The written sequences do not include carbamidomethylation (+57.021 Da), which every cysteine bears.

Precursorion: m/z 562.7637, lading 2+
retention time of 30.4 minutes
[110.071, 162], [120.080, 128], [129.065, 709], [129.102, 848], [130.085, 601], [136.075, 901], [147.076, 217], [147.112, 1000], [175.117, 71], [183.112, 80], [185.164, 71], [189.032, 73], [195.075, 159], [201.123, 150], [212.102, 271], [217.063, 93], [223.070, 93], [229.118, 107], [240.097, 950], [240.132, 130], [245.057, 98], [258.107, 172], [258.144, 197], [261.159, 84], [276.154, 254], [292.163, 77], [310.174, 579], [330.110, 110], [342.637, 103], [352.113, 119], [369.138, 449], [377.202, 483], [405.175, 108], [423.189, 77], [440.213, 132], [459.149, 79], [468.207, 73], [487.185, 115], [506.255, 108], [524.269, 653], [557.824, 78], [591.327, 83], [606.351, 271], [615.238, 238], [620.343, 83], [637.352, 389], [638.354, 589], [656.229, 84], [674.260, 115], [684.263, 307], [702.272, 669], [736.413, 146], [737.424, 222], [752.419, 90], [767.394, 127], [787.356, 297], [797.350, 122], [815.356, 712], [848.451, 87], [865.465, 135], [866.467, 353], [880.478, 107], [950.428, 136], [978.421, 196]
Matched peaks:
- 147.112: y1 +K
- 310.174: y2 +Y
- 638.354: y5 +QSL
- 767.394: y6 +E
- 880.478: y7 +I
- 245.057: b2 +M(+15.99)D(-18.01)
- 487.185: b4 +IE
- 615.238: b5 +Q
- 702.272: b6 +S
- 815.356: b7 +L
- 978.421: b8 +Y
- 129.102: y1-H2O
- 130.085: y1-NH3
- 292.163: y2-H2O
- 620.343: y5-H2O
- 684.263: b6-H2O
- 797.350: b7-H2O
- 217.063: a2
- 787.356: a7
- 950.428: a8
- 468.207: int D(-18.01)IEQ
- 136.075: immonium Y
Best hit: M(+15.99)D(-18.01)IEQSLYK
How sure: fairly confident
Modified residues: oxidation on M1 and dehydration on D2
Chemical formula: C49H77N11O17S
Calculated mass: 1123.5220 Da
Precursor mass error: -8.1 ppm
Explained intensity: 48%
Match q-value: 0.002
Protein's organism: Homo sapiens

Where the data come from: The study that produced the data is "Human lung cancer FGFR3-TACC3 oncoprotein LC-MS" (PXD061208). Taxonomy: Homo sapiens. Digestion of the proteins employed trypsin. The fragmentation method was HCD, and the measurements were made on Orbitrap Exploris 480.